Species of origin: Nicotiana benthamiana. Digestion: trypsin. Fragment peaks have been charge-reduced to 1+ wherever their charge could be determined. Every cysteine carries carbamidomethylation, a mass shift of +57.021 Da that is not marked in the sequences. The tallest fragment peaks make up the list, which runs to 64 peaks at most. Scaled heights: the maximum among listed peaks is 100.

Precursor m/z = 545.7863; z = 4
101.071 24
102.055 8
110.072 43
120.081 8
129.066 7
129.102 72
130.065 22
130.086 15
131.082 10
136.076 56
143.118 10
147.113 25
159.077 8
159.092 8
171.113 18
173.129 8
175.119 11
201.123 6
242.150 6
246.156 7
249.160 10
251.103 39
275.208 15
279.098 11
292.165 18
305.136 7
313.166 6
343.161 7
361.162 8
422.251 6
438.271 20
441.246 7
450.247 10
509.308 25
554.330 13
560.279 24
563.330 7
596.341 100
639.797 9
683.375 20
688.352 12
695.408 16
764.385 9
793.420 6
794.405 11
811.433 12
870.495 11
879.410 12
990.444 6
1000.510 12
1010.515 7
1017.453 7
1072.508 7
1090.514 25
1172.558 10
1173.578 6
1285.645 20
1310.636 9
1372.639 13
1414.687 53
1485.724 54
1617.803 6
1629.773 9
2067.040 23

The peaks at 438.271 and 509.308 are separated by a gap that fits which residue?
The gap comes to 71.037. The residue that fits is alanine (A), residue mass 71.037.

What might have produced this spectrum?
#1 LGAAHLGLHHYDEAVSAYKK - 0.99

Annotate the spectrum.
[(596.341, "y5"), (129.102, "y1-H2O"), (136.076, "Y immonium"), (1485.724, "b14"), (1414.687, "b13"), (110.072, "H immonium"), (251.103, "int. YD-CO"), (147.113, "y1"), (509.308, "y4"), (101.071, "int. GA-CO"), (2067.040, "y19"), (1285.645, "b12"), (438.271, "y3"), (292.165, "int. YK"), (171.113, "b2"), (695.408, "y6"), (275.208, "y2"), (130.086, "y1-NH3"), (279.098, "int. YD"), (870.495, "b9"), (450.247, "b5"), (143.118, "a2"), (131.082, "int. SA-CO"), (1310.636, "y11"), (159.077, "int. SA"), (102.055, "E immonium"), (1010.515, "y9"), (563.330, "b6"), (129.066, "int. GA"), (1173.578, "y10"), (242.150, "b3"), (422.251, "a5"), (1617.803, "y14")]

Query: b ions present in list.
b2, b3, b5, b6, b9, b12, b13 and b14.